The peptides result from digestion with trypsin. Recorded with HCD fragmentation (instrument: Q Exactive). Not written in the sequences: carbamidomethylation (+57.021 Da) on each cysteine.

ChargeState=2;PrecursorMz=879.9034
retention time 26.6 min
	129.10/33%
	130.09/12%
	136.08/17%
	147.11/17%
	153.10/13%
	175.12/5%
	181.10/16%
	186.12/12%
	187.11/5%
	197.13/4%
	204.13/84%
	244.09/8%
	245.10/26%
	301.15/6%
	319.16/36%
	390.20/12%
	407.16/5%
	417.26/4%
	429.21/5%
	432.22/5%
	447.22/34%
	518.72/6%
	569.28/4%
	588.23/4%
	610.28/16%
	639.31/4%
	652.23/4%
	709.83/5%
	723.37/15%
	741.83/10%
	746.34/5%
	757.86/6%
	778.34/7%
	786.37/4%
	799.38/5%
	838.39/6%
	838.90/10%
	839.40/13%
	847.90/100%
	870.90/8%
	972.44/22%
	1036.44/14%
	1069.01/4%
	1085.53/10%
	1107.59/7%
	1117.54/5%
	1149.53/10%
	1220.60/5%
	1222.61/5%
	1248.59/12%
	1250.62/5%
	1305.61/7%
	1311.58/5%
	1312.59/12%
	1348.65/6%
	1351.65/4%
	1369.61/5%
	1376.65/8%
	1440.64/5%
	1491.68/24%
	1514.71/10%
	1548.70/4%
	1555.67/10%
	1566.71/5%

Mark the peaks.
m/z 129.10: y1-H2O
m/z 130.09: y1-NH3
m/z 136.08: imm(Y)
m/z 147.11: y1
m/z 181.10: b2-CH4SO
m/z 186.12: y2-H2O
m/z 187.11: y2-NH3
m/z 204.13: y2
m/z 244.09: int. GAD
m/z 245.10: b2
m/z 301.15: y3-H2O
m/z 319.16: y3
m/z 390.20: y4
m/z 407.16: int. YGAD
m/z 429.21: y5-H2O
m/z 447.22: y5
m/z 518.72: b8++
m/z 588.23: b5-CH4SO
m/z 610.28: y6
m/z 652.23: b5
m/z 723.37: y7
m/z 757.86: y13++
m/z 778.34: b13++
m/z 838.39: y8
m/z 847.90: prec-CH4SO++
m/z 870.90: prec-H2O++
m/z 972.44: b8-CH4SO
m/z 1036.44: b8
m/z 1085.53: b9-CH4SO
m/z 1107.59: y10
m/z 1149.53: b9
m/z 1222.61: y11
m/z 1248.59: b10-CH4SO
m/z 1305.61: b11-CH4SO
m/z 1312.59: b10
m/z 1351.65: y12
m/z 1369.61: b11
m/z 1376.65: b12-CH4SO
m/z 1440.64: b12
m/z 1491.68: b13-CH4SO
m/z 1514.71: y13
m/z 1548.70: b14-CH4SO
m/z 1555.67: b13

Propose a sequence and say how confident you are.
PM[Oxidation]YEDRIDLYGADGK, probability 99%